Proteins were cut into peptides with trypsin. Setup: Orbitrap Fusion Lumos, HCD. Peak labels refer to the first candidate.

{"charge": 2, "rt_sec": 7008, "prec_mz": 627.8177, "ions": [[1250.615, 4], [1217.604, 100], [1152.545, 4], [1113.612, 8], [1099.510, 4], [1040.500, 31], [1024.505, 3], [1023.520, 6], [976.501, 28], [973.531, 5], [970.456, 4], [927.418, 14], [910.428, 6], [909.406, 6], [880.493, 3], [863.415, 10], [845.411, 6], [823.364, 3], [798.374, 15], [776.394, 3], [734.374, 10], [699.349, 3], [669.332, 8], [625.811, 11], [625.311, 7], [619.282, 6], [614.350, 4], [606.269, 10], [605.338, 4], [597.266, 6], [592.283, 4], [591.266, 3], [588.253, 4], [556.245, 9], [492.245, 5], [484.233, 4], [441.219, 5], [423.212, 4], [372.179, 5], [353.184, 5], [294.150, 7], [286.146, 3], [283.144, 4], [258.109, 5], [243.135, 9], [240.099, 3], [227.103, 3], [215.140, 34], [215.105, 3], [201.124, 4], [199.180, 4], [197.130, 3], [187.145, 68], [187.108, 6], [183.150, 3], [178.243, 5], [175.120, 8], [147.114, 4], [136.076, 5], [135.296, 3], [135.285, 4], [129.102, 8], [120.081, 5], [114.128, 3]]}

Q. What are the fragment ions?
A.
147.114	y1
294.150	y2
441.219	y3
556.245	y4
669.332	y5
798.374	y6
927.418	y7
1040.500	y8
215.140	b2
129.102	y1-18
492.245	y4-64
734.374	y6-64
863.415	y7-64
909.406	y7-18
976.501	y8-64
197.130	b2-18
187.145	a2
372.179	int(LEE)
120.081	imm. F

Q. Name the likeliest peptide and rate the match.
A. TILEEIDFM(+15.99)K
How sure: 99%

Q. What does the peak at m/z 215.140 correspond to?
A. Identity of m/z 215.140: b2 - the first 2 residues (TI), charge 1+.

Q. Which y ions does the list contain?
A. y1, y2, y3, y4, y5, y6, y7 and y8.